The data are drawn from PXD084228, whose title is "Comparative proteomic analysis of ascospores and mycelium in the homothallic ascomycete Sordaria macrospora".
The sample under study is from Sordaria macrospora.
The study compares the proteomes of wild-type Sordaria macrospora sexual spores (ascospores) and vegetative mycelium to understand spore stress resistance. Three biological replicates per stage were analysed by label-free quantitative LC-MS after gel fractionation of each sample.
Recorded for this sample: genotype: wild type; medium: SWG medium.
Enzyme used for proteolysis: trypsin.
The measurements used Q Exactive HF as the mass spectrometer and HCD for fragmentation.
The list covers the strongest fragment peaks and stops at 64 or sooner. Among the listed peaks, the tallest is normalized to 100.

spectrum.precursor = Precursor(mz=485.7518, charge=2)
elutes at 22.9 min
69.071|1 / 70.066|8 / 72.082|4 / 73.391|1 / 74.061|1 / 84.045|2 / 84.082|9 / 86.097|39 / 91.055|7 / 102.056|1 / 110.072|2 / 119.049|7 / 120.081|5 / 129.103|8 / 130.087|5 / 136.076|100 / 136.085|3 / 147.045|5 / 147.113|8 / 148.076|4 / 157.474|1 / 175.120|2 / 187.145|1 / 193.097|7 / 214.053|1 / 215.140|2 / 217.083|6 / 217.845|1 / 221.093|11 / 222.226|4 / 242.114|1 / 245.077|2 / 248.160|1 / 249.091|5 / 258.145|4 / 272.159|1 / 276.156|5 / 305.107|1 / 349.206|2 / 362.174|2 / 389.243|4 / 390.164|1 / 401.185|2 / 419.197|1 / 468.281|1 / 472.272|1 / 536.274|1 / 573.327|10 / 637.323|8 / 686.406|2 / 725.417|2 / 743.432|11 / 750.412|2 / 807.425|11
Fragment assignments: 147.113 = y1 +K, 276.156 = y2 +E, 389.243 = y3 +I, 536.274 = y4 +M[+15.9949], 637.323 = y5 +T, 750.412 = y6 +I, 807.425 = y7 +G, 221.093 = b2 +YG, 129.103 = y1-H2O, 130.087 = y1-NH3, 258.145 = y2-H2O, 573.327 = y5-CH4SO, 686.406 = y6-CH4SO, 743.432 = y7-CH4SO, 193.097 = a2, 187.145 = internal IT-CO, 215.140 = internal IT, 249.091 = internal TM[+15.9949], 272.159 = internal GIT, 362.174 = internal ITM[+15.9949], 419.197 = internal GITM[+15.9949], 74.061 = imm. T, 84.045 = imm. E-H2O, 84.082 = imm. K-NH3, 86.097 = imm. L/I, 102.056 = imm. E, 136.076 = imm. Y
Leading candidate: YGITM[+15.9949]IEK 0.99
Molecular formula: C43H71N9O14S; Calculated monoisotopic mass: 969.4841 Da; Precursor mass error: +5.1 ppm; Matched intensity: 77%; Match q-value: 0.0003; Protein match: Saccharopine dehydrogenase [NADP(+), L-glutamate-forming] (SMACR_02595, A0A8S9A061); Location: 430-437; Species: Sordaria macrospora; Measured neutral mass: 969.489 Da